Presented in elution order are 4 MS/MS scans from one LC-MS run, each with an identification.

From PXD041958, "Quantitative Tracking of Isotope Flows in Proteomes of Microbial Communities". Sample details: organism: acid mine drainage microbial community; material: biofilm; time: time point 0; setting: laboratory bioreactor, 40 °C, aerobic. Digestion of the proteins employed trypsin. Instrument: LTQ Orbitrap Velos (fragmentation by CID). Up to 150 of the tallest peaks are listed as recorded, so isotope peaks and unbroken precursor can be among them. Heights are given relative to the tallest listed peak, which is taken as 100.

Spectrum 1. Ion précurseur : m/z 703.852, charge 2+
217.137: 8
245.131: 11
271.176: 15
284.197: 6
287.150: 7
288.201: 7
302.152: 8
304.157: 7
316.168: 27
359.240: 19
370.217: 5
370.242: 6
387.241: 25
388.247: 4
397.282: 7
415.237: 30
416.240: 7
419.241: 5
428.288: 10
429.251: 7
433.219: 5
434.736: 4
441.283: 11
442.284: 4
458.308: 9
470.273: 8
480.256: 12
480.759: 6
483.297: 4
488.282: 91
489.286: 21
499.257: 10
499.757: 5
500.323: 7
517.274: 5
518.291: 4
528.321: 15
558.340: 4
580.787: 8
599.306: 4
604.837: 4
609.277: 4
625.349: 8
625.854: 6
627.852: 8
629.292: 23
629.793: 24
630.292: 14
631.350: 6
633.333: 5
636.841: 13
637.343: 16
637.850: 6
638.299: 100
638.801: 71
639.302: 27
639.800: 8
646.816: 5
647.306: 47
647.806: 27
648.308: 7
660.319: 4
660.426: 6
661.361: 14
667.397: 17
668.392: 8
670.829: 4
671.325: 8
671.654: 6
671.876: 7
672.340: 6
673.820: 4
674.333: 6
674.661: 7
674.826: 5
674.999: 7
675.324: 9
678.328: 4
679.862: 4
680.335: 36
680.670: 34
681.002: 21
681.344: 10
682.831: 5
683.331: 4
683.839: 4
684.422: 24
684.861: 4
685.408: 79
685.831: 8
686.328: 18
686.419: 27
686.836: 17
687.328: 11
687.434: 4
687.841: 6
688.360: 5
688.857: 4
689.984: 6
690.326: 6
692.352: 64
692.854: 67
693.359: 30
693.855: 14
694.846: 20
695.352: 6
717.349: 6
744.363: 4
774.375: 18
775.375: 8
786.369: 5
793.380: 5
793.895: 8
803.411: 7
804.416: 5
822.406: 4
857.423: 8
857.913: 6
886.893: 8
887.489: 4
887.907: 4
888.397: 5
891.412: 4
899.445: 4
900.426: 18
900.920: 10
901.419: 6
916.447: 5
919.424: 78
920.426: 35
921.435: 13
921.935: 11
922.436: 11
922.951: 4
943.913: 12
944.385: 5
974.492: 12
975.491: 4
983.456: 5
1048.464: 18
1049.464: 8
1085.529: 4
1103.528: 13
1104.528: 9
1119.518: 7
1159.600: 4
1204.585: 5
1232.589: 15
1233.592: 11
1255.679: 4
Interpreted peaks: 288.201 y(2) | 359.240 y(3) | 488.282 y(4) | 717.349 y(7) | 774.375 y(8) | 974.492 y(10) | 1103.528 y(11) | 433.219 b(3) | 633.333 b(5) | 919.424 b(9) | 1048.464 b(10) | 1119.518 b(11) | 1232.589 b(12) | 271.176 y(2)-NH3 | 470.273 y(4)-H2O | 1085.529 y(11)-H2O | 287.150 b(2)-NH3 | 672.340 b(6)-H2O | 694.846 p-H2O++ | 489.286 y(4) isotope | 695.352 p-H2O++ isotope | 775.375 y(8) isotope | 920.426 b(9) isotope | 921.435 b(9) 2nd isotope | 922.436 b(9) 3rd isotope | 975.491 y(10) isotope | 1049.464 b(10) isotope | 1104.528 y(11) isotope | 1233.592 b(12) isotope
Candidates, best first:
#1 FRESLGGGDEALR: confident, 99%
Modified residues: none | Elemental formula: C59H95N19O21 | Measured neutral mass: 1405.689 Da

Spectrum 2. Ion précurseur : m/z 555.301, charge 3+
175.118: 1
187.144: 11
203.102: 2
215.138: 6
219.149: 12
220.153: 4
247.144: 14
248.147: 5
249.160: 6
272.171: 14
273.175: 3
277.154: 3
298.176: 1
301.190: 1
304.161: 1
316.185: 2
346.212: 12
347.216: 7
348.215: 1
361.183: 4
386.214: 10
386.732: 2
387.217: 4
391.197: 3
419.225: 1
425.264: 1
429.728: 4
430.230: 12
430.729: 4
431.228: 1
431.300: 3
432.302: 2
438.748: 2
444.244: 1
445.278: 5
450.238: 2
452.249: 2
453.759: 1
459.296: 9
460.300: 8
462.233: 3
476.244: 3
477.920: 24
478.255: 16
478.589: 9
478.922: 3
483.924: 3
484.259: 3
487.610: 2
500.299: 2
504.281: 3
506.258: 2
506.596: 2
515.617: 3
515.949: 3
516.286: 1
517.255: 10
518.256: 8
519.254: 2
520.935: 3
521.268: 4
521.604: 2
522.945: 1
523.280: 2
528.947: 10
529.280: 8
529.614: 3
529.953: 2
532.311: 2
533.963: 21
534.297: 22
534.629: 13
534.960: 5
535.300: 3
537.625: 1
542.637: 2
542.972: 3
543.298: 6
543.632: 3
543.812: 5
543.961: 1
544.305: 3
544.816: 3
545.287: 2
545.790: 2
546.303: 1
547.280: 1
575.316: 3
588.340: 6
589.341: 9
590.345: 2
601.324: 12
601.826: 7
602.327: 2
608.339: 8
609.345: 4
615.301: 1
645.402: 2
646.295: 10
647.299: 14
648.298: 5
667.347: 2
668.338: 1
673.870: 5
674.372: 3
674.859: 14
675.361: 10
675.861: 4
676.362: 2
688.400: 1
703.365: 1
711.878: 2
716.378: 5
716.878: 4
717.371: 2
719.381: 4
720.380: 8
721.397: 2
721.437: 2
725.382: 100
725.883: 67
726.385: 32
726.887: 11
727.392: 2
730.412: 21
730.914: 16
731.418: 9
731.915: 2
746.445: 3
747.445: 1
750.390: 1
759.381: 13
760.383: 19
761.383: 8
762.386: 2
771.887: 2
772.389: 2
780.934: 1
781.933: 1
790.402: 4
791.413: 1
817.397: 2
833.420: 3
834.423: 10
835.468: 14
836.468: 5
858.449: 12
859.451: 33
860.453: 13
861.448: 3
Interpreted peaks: 444.244 y(4) | 386.732 y(7)++ | 500.299 y(10)++ | 543.812 y(11)++ | 601.324 y(12)++ | 674.859 y(13)++ | 450.238 y(13)+++ | 725.382 y(14)++ | 483.924 y(14)+++ | 215.138 b(2) | 316.185 b(3) | 716.378 y(14)-H2O++ | 298.176 b(3)-H2O | 647.299 b(6)-H2O | 750.390 b(15)-H2O++ | 187.144 a(2) | 484.259 y(14)+++ isotope | 601.826 y(12)++ isotope | 602.327 y(12)++ 2nd isotope | 648.298 b(6)-H2O isotope | 675.361 y(13)++ isotope | 675.861 y(13)++ 2nd isotope | 676.362 y(13)++ 3rd isotope | 716.878 y(14)-H2O++ isotope | 725.883 y(14)++ isotope | 726.385 y(14)++ 2nd isotope | 726.887 y(14)++ 3rd isotope
Candidates, best first:
#1 TLTFDSGGISLKPAEK: confident, 99%
Modified residues: none | Elemental formula: C74H122N18O25 | Measured neutral mass: 1662.881 Da

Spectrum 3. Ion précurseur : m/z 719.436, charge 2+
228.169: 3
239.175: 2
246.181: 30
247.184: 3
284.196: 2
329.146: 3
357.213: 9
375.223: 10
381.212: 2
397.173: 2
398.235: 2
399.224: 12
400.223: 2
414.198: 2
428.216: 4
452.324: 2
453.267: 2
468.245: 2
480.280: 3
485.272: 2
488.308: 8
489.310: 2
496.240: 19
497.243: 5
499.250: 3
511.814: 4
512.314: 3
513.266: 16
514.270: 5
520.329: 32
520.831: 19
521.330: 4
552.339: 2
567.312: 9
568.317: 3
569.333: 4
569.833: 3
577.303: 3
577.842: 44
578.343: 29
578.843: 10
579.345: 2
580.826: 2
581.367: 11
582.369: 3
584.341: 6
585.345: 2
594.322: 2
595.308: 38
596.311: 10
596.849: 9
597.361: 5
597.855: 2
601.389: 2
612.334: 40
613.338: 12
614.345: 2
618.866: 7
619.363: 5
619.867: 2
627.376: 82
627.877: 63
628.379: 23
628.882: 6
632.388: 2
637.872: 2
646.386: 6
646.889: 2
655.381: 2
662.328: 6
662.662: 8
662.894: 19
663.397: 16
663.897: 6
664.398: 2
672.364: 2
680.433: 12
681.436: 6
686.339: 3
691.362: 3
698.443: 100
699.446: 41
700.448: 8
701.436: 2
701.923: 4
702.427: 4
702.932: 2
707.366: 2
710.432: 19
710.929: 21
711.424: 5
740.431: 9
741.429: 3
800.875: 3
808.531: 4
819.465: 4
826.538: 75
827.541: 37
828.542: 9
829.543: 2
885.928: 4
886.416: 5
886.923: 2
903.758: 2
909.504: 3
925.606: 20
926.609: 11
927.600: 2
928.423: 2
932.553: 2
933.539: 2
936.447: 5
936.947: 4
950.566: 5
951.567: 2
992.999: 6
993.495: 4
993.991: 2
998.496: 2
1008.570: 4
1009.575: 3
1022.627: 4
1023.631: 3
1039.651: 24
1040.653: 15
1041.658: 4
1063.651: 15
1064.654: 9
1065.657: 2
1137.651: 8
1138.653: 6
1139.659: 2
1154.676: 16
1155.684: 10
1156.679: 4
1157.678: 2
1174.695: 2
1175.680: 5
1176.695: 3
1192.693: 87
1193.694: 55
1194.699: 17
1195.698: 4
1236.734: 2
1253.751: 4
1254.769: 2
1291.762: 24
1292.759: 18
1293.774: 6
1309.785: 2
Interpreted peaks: 246.181 y(2) | 375.223 y(3) | 488.308 y(4) | 601.389 y(5) | 698.443 y(6) | 826.538 y(7) | 925.606 y(8) | 1039.651 y(9) | 520.329 y(9)++ | 1154.676 y(10) | 577.842 y(10)++ | 1253.751 y(11) | 627.376 y(11)++ | 662.894 y(12)++ | 284.196 b(3) | 399.224 b(4) | 513.266 b(5) | 612.334 b(6) | 740.431 b(7) | 950.566 b(9) | 1063.651 b(10) | 1192.693 b(11) | 596.849 b(11)++ | 1291.762 b(12) | 646.386 b(12)++ | 228.169 y(2)-H2O | 357.213 y(3)-H2O | 680.433 y(6)-H2O | 808.531 y(7)-H2O | 1022.627 y(9)-NH3 | 511.814 y(9)-NH3++ | 1137.651 y(10)-NH3 | 569.333 y(10)-NH3++ | 618.866 y(11)-NH3++ | 381.212 b(4)-H2O | 496.240 b(5)-NH3 | 594.322 b(6)-H2O | 595.308 b(6)-NH3 | 819.465 b(8)-H2O | 932.553 b(9)-H2O | 933.539 b(9)-NH3 | 637.872 b(12)-NH3++ | 485.272 a(5) | 584.341 a(6) | 710.432 p-H2O++ | 710.929 p-NH3++ | 329.146 internal VDN | 428.216 internal VDNV | 452.324 internal KPLL | 453.267 internal PLLE | 552.339 internal PLLEV | 247.184 y(2) isotope | 400.223 b(4) isotope | 489.310 y(4) isotope | 497.243 b(5)-NH3 isotope | 512.314 y(9)-NH3++ isotope | 514.270 b(5) isotope | 520.831 y(9)++ isotope | 521.330 y(9)++ 2nd isotope | 569.833 y(10)-NH3++ isotope | 578.343 y(10)++ isotope | 578.843 y(10)++ 2nd isotope | 579.345 y(10)++ 3rd isotope | 585.345 a(6) isotope | 596.311 b(6)-NH3 isotope | 613.338 b(6) isotope | 614.345 b(6) 2nd isotope | 619.363 y(11)-NH3++ isotope | 619.867 y(11)-NH3++ 2nd isotope | 627.877 y(11)++ isotope | 628.379 y(11)++ 2nd isotope | 628.882 y(11)++ 3rd isotope | 646.889 b(12)++ isotope | 663.397 y(12)++ isotope | 663.897 y(12)++ 2nd isotope | 664.398 y(12)++ 3rd isotope | 681.436 y(6)-H2O isotope | 699.446 y(6) isotope | 700.448 y(6) 2nd isotope | 711.424 p-NH3++ isotope | 741.429 b(7) isotope | 827.541 y(7) isotope | 828.542 y(7) 2nd isotope | 829.543 y(7) 3rd isotope | 926.609 y(8) isotope | 951.567 b(9) isotope | 1023.631 y(9)-NH3 isotope | 1040.653 y(9) isotope | 1041.658 y(9) 2nd isotope | 1064.654 b(10) isotope | 1065.657 b(10) 2nd isotope | 1138.653 y(10)-NH3 isotope | 1139.659 y(10)-NH3 2nd isotope | 1155.684 y(10) isotope | 1156.679 y(10) 2nd isotope | 1157.678 y(10) 3rd isotope | 1193.694 b(11) isotope | 1194.699 b(11) 2nd isotope | 1195.698 b(11) 3rd isotope | 1292.759 b(12) isotope
Candidates, best first:
#1 LAVDNVKPLLEVK: confident, 99%
Modified residues: none | Elemental formula: C66H116N16O19 | Measured neutral mass: 1436.857 Da

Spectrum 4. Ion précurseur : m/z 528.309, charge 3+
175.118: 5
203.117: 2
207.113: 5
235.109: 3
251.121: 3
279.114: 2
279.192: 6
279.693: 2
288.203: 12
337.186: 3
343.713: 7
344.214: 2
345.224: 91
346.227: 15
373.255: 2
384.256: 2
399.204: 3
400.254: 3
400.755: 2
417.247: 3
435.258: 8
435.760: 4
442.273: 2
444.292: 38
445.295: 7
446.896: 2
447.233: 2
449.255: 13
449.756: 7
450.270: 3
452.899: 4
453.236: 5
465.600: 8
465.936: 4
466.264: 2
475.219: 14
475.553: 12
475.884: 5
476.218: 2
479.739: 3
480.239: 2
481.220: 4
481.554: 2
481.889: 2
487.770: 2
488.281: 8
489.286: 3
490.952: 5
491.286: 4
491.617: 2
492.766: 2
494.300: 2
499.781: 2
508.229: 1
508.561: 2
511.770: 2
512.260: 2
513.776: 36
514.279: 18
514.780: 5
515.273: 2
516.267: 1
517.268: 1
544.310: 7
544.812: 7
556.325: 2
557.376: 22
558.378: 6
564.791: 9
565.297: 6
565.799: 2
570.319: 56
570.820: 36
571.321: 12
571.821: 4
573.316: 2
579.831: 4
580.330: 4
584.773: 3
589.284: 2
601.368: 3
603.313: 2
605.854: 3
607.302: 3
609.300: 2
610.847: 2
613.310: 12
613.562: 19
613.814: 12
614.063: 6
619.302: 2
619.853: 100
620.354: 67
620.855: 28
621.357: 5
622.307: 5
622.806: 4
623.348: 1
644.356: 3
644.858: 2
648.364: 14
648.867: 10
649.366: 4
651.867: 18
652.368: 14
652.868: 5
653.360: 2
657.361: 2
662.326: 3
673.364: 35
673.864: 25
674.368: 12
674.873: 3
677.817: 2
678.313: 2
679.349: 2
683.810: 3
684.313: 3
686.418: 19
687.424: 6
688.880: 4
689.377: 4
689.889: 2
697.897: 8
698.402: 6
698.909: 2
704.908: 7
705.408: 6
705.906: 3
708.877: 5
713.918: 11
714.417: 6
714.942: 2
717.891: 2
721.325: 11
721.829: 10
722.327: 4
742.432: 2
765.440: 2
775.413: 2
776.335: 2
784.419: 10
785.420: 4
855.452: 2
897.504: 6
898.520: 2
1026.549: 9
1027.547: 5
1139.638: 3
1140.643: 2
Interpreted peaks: 175.118 y(1) | 288.203 y(2) | 345.224 y(3) | 444.292 y(4) | 557.376 y(5) | 279.192 y(5)++ | 686.418 y(6) | 343.713 y(6)++ | 400.254 y(7)++ | 713.918 y(13)++ | 384.256 b(4) | 784.419 b(8) | 897.504 b(9) | 449.255 b(9)++ | 1026.549 b(10) | 513.776 b(10)++ | 1139.638 b(11) | 570.319 b(11)++ | 619.853 b(12)++ | 648.364 b(13)++ | 704.908 b(14)++ | 610.847 b(12)-H2O++ | 279.693 y(5)++ isotope | 344.214 y(6)++ isotope | 346.227 y(3) isotope | 400.755 y(7)++ isotope | 445.295 y(4) isotope | 449.756 b(9)++ isotope | 514.279 b(10)++ isotope | 514.780 b(10)++ 2nd isotope | 558.378 y(5) isotope | 570.820 b(11)++ isotope | 571.321 b(11)++ 2nd isotope | 571.821 b(11)++ 3rd isotope | 620.354 b(12)++ isotope | 620.855 b(12)++ 2nd isotope | 621.357 b(12)++ 3rd isotope | 648.867 b(13)++ isotope | 649.366 b(13)++ 2nd isotope | 687.424 y(6) isotope | 705.408 b(14)++ isotope | 705.906 b(14)++ 2nd isotope | 714.417 y(13)++ isotope | 785.420 b(8) isotope | 1027.547 b(10) isotope | 1140.643 b(11) isotope
Candidates, best first:
#1 GVVKVGDEIEIVGIR: confident, 99%
Modified residues: none | Elemental formula: C70H123N19O22 | Measured neutral mass: 1581.905 Da